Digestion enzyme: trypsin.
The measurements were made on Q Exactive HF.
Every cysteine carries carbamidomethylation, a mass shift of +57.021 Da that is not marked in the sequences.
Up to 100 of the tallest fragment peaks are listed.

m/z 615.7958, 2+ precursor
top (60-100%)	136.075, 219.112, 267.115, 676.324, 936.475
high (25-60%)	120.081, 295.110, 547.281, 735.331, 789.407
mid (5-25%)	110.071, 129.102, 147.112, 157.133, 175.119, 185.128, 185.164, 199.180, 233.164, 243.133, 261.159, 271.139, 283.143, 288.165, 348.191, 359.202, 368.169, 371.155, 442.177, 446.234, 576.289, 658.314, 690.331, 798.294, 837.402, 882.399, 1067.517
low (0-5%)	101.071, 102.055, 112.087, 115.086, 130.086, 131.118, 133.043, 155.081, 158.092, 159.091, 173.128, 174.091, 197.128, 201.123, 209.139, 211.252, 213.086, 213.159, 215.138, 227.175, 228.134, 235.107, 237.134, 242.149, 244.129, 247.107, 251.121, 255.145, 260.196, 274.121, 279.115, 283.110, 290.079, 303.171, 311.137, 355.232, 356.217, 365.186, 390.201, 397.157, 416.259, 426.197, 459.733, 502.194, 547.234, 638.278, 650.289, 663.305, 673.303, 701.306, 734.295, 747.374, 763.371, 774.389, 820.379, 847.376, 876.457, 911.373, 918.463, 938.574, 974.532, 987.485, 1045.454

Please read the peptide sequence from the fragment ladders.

A precursor at m/z 615.7958 with charge 2+ means a neutral mass of 1229.577 Da.

y ions, from the C-terminus, starting at water plus a proton (19.018):
y1 175.119: +156.101 = R
y2 288.165: +113.046 = P(+15.99)
y3 359.202: +71.037 = A
y4 446.234: +87.032 = S
y5 547.281: +101.047 = T
y6 676.324: +129.043 = E
y7 789.407: +113.083 = L/I
y8 936.475: +147.068 = F
y9 1067.517: +131.042 = M
The last y ion falls 163.07 short of MH+, which corresponds to Y

The b series is read from the N-terminus and starts from a proton (1.007):
b2 295.110: +294.103 = a gap that fits F + M(+15.99), or M + Y (order open)
b3 442.177: +147.067 = F

The sequence assigned to this spectrum is YMFIETSAP(ox)R, and its computed mass is 1229.575 Da. The steps do not tell L from I, so the letters chosen there are not shown by the ladders.

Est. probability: 0.90
Assignments:
175.119: y1
288.165: y2
359.202: y3
446.234: y4
547.281: y5
676.324: y6
789.407: y7
936.475: y8
1067.517: y9
295.110: b2
442.177: b3
158.092: y1-NH3
271.139: y2-NH3
658.314: y6-H2O
918.463: y8-H2O
459.733: y8-H2O^2+
267.115: a2
215.138: IE-CO internal
233.164: FI-CO internal
243.133: IE internal
251.121: MF-CO internal
261.159: FI internal
279.115: MF internal
390.201: FIE internal
102.055: Imm-E
112.087: Imm-R-NH3
120.081: Imm-F
136.075: Imm-Y